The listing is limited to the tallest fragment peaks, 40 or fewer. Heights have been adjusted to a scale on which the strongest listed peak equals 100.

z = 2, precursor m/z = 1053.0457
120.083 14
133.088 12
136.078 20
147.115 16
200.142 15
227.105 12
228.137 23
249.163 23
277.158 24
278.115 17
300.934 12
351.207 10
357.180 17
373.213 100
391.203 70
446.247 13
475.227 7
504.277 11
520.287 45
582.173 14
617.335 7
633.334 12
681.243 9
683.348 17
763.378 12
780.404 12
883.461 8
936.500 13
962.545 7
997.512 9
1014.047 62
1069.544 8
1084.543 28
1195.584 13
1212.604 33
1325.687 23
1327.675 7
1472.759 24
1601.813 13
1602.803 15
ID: IYNLEFIQSNSLYFPEK (prob. 99%)
Mods: none | Molecular formula: C100H145N21O29 | Precursor mass error: +11.9 ppm | Matched intensity: 76% | Bonds covered: 13 of 16 | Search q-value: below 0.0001 | Neutral mass: 2104.077 Da | Order not fixed by the main ion series: I1-Y2, S11-L12, P15-E16
Identified fragments:
120.083 14 Imm-F
133.088 12 ?
136.078 20 Imm-Y
147.115 16 y1
200.142 15 int. NL-CO
227.105 12 int. PE
228.137 23 int. NL
249.163 23 a2
277.158 24 b2
278.115 17 int. YN
300.934 12 ?
351.207 10 ?
357.180 17 int. NLE
373.213 100 y3
391.203 70 b3
446.247 13 ?
475.227 7 ?
504.277 11 ?
520.287 45 y4
582.173 14 ?
617.335 7 ?
633.334 12 b5
681.243 9 ?
683.348 17 y5
763.378 12 b6-NH3
780.404 12 b6
883.461 8 y7
936.500 13 ?
962.545 7 ?
997.512 9 y8
1014.047 62 ?
1069.544 8 ?
1084.543 28 y9
1195.584 13 y10-NH3
1212.604 33 y10
1325.687 23 y11
1327.675 7 ?
1472.759 24 y12
1601.813 13 y13
1602.803 15 y13 isotope

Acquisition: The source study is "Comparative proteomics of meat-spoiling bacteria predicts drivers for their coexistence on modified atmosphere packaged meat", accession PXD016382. Experimental condition: material: bacterial cells; medium: meat simulation medium; time: exponential growth phase. The proteins had been digested by trypsin. Run on Q Exactive HF-X, fragmented with HCD.